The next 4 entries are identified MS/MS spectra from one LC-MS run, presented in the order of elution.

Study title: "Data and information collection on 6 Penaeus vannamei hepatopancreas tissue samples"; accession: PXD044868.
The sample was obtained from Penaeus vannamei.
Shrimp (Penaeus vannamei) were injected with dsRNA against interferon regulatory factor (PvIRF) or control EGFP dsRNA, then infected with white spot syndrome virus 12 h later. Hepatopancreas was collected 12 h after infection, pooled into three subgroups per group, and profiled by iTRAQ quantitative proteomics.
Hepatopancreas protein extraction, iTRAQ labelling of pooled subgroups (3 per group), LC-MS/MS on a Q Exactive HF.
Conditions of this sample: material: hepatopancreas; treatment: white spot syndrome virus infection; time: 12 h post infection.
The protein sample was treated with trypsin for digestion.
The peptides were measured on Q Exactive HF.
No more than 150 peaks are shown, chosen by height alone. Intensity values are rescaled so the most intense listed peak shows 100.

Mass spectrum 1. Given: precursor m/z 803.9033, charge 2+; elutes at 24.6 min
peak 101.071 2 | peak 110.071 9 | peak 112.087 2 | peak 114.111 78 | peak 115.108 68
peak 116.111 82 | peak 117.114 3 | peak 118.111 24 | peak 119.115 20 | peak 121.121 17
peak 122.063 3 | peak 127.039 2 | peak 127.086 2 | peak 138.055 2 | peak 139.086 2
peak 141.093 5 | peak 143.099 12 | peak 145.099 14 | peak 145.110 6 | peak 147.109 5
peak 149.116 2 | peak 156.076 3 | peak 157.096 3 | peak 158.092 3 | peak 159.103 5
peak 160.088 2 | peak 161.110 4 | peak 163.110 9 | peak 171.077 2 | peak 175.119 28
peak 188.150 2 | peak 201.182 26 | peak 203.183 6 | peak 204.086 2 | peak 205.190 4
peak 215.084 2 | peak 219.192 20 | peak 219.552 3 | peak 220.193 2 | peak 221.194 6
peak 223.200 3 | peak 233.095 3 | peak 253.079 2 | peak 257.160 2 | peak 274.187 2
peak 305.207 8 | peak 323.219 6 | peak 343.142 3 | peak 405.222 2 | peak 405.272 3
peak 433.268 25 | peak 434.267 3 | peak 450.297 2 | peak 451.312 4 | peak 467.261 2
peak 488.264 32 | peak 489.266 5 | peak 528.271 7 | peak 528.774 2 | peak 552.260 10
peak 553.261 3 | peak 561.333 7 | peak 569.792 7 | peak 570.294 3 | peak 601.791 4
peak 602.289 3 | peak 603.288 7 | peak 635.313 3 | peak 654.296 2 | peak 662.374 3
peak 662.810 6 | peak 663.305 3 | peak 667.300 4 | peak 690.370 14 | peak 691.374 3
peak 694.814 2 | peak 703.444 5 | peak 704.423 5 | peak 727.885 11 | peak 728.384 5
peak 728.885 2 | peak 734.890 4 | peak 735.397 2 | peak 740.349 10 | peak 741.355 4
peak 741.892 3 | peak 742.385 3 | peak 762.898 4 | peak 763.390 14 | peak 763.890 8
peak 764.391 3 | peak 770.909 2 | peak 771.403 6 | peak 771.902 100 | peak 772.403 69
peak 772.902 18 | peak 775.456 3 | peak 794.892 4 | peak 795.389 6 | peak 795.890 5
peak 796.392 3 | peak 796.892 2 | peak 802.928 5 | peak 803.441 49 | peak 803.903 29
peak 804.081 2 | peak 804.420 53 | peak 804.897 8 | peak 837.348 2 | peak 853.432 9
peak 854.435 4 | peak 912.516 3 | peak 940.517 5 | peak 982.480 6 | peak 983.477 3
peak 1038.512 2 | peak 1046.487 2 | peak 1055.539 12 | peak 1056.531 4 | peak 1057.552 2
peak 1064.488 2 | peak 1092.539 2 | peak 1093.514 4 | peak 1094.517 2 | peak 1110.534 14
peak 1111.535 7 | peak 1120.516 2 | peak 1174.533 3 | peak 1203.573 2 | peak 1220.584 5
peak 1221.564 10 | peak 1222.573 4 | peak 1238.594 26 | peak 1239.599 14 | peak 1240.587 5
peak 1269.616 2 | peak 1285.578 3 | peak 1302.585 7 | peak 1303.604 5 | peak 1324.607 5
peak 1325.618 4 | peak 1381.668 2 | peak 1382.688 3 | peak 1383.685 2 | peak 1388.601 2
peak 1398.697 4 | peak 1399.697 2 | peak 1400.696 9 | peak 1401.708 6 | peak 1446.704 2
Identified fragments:
175.119: y1
274.187: y2
405.222: y3
552.260: y4
1046.487: y8
1174.533: y9
433.268: b1
561.333: b2
690.370: b3
940.517: b5
1055.539: b6
528.271: b6^2
601.791: b7^2
158.092: y1-NH3
257.160: y2-NH3
488.264: y4-CH4SO
603.288: y5-CH4SO
740.349: y6-CH4SO
853.432: y7-CH4SO
982.480: y8-CH4SO
1110.534: y9-CH4SO
1038.512: b6-NH3
1269.616: b8-CH4SO
405.272: a1
662.374: a3
912.516: a5
771.902: p-CH4SO^2
794.892: p-H2O^2
795.389: p-NH3^2
803.903: p^2
101.071: Q immonium
110.071: H immonium
112.087: R-NH3 immonium
114.111: tag reporter
115.108: tag reporter
116.111: tag reporter
117.114: tag reporter
118.111: tag reporter
119.115: tag reporter
121.121: tag reporter
489.266: y4-CH4SO isotope
528.774: b6^2 isotope
553.261: y4 isotope
602.289: b7^2 isotope
691.374: b3 isotope
741.355: y6-CH4SO isotope
772.403: p-CH4SO^2 isotope
772.902: p-CH4SO^2 2nd isotope
795.890: p-NH3^2 isotope
796.392: p-NH3^2 2nd isotope
796.892: p-NH3^2 3rd isotope
854.435: y7-CH4SO isotope
983.477: y8-CH4SO isotope
1111.535: y9-CH4SO isotope
Plausible peptides:
1) (itraq8)-QQELHDM(ox)MVR, good, 95%
PTMs: an iTRAQ 8-plex tag on the N-terminus and oxidation on M7
Observed mass: 1605.792 Da

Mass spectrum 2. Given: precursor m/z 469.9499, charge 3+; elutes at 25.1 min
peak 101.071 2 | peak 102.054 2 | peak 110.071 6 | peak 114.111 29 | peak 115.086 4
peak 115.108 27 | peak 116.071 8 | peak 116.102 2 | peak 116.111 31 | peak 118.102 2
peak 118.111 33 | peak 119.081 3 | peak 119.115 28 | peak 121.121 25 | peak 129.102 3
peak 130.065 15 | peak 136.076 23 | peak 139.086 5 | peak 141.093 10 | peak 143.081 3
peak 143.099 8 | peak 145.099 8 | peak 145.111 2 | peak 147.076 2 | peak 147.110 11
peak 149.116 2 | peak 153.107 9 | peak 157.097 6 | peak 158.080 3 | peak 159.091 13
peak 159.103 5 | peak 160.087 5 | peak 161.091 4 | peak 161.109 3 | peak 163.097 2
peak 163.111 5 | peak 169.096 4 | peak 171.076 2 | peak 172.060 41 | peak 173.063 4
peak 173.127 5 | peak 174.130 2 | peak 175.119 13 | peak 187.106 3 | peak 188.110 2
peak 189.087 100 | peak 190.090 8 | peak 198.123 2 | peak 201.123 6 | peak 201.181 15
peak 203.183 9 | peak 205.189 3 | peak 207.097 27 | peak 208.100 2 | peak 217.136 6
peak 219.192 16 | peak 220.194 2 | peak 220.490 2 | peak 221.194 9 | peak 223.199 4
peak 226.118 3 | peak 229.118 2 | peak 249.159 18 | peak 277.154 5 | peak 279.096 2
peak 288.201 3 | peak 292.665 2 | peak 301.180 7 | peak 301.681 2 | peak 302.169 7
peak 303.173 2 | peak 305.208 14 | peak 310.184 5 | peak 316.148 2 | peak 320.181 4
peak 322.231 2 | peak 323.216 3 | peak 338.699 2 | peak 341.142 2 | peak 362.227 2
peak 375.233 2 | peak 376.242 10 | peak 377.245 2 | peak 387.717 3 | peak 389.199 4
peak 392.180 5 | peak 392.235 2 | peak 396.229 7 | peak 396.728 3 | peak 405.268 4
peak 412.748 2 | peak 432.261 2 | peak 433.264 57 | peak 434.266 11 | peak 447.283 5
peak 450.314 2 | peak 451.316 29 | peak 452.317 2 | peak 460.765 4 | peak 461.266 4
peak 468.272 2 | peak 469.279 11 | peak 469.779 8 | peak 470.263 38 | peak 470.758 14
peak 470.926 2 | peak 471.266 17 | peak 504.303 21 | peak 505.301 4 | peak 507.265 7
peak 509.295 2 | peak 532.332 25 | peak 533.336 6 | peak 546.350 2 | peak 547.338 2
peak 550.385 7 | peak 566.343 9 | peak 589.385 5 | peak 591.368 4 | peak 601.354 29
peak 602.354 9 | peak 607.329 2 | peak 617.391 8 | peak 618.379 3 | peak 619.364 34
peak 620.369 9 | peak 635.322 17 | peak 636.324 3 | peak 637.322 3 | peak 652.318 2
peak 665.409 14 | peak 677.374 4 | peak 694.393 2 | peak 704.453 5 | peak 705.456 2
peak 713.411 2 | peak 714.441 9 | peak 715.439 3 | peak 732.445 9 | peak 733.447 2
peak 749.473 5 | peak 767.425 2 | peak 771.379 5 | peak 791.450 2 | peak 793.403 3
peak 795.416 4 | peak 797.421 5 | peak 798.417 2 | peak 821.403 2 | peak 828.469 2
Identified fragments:
451.316: y1
566.343: y2
694.393: y3
791.450: y4
396.229: y4^2
376.242: b1
447.283: b2
504.303: b3
617.391: b4
714.441: b5
677.374: y3-NH3
338.699: y3-H2O^2
387.717: y4-NH3^2
101.071: Q immonium
305.208: tag ion
114.111: tag reporter
115.108: tag reporter
116.102: tag reporter
116.111: tag reporter
118.102: tag reporter
118.111: tag reporter
119.115: tag reporter
121.121: tag reporter
377.245: b1 isotope
396.728: y4^2 isotope
452.317: y1 isotope
715.439: b5 isotope
Plausible peptides:
1) (itraq8)-AAGLPQDK(itraq8), good, 90%
PTMs: an iTRAQ 8-plex tag on the N-terminus and an iTRAQ 8-plex tag on K8
Observed mass: 1406.828 Da

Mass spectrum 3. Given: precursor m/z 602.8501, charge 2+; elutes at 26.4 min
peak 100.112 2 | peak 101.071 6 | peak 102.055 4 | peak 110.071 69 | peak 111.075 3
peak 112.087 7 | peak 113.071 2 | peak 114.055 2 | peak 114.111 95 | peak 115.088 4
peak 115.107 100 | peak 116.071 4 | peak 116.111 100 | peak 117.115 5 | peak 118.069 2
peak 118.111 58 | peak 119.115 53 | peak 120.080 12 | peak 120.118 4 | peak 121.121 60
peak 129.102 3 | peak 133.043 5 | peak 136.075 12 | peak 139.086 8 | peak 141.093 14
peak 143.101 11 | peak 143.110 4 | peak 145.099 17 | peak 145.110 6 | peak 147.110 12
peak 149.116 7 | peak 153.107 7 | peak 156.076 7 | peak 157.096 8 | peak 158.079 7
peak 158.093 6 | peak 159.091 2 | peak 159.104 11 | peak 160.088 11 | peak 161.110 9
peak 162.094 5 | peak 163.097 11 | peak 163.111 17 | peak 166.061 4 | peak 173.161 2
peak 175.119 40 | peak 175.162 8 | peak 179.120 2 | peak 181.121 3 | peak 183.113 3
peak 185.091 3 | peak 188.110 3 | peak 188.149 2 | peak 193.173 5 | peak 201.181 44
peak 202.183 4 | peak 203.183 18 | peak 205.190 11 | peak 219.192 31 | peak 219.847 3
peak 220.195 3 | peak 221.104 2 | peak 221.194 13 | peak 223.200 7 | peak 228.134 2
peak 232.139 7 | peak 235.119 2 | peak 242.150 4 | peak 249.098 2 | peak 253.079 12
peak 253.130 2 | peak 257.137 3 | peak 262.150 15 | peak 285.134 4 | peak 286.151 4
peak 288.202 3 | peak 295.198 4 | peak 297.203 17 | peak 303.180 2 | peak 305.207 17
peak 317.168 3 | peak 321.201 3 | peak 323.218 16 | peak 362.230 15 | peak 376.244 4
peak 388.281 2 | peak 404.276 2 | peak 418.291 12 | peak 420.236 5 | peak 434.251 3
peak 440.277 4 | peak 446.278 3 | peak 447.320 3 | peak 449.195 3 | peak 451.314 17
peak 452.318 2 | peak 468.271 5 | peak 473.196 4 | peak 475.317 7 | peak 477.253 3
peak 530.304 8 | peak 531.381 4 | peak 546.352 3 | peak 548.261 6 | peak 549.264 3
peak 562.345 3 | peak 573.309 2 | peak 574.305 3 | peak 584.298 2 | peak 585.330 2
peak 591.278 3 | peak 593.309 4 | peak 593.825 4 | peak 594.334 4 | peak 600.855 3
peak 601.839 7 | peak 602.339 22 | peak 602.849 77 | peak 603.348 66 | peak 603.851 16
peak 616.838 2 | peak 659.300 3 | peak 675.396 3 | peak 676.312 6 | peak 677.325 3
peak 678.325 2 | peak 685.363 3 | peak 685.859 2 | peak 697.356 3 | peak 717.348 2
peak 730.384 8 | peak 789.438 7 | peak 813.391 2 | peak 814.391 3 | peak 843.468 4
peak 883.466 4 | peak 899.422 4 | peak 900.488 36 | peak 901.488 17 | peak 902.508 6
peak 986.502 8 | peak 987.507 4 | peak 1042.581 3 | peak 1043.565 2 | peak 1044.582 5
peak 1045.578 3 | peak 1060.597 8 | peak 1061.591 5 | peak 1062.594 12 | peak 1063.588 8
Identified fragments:
175.119: y1
303.180: y2
530.304: y4
730.384: y6
843.468: y7
362.230: b1
475.317: b2
546.352: b3
675.396: b4
789.438: b5
158.093: y1-NH3
286.151: y2-NH3
447.320: a2
594.334: p-NH3^2
602.849: p^2
101.071: Q immonium
102.055: E immonium
112.087: R-NH3 immonium
114.111: tag reporter
115.107: tag reporter
116.111: tag reporter
117.115: tag reporter
118.111: tag reporter
119.115: tag reporter
120.118: tag reporter
121.121: tag reporter
603.348: p^2 isotope
603.851: p^2 2nd isotope
Plausible peptides:
1) (itraq8)-GIAENLQR, good, 90%
PTMs: an iTRAQ 8-plex tag on the N-terminus
Observed mass: 1203.686 Da

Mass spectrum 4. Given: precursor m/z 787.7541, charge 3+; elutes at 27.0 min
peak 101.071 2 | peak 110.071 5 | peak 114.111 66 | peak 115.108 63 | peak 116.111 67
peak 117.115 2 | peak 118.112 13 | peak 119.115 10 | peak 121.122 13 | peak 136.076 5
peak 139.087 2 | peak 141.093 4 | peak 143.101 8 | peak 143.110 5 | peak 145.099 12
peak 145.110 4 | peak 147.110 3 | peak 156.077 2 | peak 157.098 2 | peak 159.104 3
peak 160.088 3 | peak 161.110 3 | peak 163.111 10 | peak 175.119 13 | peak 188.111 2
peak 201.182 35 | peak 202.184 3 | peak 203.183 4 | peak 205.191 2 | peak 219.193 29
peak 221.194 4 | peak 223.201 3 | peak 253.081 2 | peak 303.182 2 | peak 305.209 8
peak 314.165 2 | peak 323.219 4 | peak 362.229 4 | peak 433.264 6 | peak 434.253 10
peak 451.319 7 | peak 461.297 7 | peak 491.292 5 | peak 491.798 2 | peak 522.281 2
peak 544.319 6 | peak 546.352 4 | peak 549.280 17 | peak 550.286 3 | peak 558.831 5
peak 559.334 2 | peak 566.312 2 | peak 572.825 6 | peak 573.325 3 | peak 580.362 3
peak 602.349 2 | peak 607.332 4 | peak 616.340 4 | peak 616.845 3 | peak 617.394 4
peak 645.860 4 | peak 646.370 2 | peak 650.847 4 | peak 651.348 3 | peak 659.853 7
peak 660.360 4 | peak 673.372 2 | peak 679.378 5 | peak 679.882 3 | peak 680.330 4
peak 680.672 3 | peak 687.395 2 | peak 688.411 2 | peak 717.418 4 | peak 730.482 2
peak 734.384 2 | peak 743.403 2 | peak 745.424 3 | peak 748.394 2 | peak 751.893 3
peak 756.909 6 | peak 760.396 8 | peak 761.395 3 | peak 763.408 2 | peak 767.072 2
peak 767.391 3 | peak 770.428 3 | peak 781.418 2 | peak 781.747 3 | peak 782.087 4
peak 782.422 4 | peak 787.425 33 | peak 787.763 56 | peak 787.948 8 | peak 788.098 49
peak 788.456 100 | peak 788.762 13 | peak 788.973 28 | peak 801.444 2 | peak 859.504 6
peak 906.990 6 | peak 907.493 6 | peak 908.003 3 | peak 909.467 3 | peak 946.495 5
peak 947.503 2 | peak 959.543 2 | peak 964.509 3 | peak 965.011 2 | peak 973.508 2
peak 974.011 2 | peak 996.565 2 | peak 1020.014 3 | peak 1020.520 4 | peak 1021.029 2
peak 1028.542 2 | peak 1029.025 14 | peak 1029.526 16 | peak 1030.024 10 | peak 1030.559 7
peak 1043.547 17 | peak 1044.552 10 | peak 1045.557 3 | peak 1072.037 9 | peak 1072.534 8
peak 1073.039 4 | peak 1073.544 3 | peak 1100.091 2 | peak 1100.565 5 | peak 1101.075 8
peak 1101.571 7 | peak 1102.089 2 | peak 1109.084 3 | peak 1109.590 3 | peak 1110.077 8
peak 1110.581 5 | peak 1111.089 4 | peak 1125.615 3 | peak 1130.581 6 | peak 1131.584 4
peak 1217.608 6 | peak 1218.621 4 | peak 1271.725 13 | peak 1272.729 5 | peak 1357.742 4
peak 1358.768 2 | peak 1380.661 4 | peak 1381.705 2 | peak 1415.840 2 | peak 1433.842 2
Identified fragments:
175.119: y1
303.182: y2
544.319: y4
673.372: y5
760.396: y6
946.495: y8
1043.547: y9
522.281: y9^2
1130.581: y10
1217.608: y11
1380.661: y12
906.990: y13^2
964.509: y14^2
434.253: b1
549.280: b2
491.292: b3^2
572.825: b4^2
616.340: b5^2
659.853: b6^2
751.893: b8^2
801.444: b9^2
909.467: b11^2
973.508: b12^2
607.332: b5-H2O^2
650.847: b6-H2O^2
781.747: p-H2O^3
770.428: int K(itraq8)YSS
101.071: Q immonium
136.076: Y immonium
114.111: tag reporter
115.108: tag reporter
116.111: tag reporter
117.115: tag reporter
118.112: tag reporter
119.115: tag reporter
121.122: tag reporter
491.798: b3^2 isotope
550.286: b2 isotope
573.325: b4^2 isotope
616.845: b5^2 isotope
651.348: b6-H2O^2 isotope
660.360: b6^2 isotope
761.395: y6 isotope
782.087: p-H2O^3 isotope
782.422: p-H2O^3 2nd isotope
907.493: y13^2 isotope
908.003: y13^2 2nd isotope
947.503: y8 isotope
965.011: y14^2 isotope
974.011: b12^2 isotope
1044.552: y9 isotope
1045.557: y9 2nd isotope
1131.584: y10 isotope
1218.621: y11 isotope
Plausible peptides:
1) (itraq8)-EDK(itraq8)YSSPSVSEQIQR, firm, 99%
PTMs: an iTRAQ 8-plex tag on the N-terminus and an iTRAQ 8-plex tag on K3
Observed mass: 2360.240 Da